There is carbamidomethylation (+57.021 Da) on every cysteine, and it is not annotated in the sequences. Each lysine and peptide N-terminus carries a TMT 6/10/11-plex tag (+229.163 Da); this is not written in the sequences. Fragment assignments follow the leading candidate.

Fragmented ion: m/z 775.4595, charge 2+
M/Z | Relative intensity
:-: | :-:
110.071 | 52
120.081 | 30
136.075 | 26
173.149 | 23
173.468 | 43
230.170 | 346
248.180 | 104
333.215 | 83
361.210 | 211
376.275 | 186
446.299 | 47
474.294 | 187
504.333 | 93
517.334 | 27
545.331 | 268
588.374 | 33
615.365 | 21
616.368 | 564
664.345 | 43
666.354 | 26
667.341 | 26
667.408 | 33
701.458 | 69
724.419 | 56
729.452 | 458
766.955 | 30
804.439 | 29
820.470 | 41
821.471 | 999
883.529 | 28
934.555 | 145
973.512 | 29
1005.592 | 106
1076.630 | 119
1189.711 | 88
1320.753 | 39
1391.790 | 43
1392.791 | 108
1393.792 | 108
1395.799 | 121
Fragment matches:
- y1, 376.275
- y2, 504.333
- y4, 724.419
- y5, 821.471
- y6, 934.555
- y7, 1005.592
- y8, 1076.630
- y9, 1189.711
- b1, 361.210
- b2, 474.294
- b3, 545.331
- b4, 616.368
- b5, 729.452
- b7, 883.529
- y5-NH3, 804.439
- a1, 333.215
- a2, 446.299
- a3, 517.334
- a4, 588.374
- a5, 701.458
- precursor-NH3^2, 766.955
- Y immonium, 136.075
- tag ion, 230.170
Best hit: MLAALPGYQK 0.99
Mass error: -3.8 ppm
Backbone bonds with an ion: 9 of 9
Protein: t-SNARE coiled-coil homology domain-containing protein (CTHT_0048070, G0SAW9)
Residues: 91-100
Neutral mass: 1548.904 Da

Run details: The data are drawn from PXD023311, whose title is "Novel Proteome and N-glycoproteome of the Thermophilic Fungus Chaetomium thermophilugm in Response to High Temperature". Source species: Thermochaetoides thermophila. Sample conditions: strain: CGMCC 3.17990; material: mycelium; medium: CCM medium; time: 3 days growth; temperature: 30, 50 and 55 °C mixed in one TMT set; fraction: 13. The protein sample was treated with trypsin for digestion. MS/MS on Q Exactive Plus, fragmentation by HCD.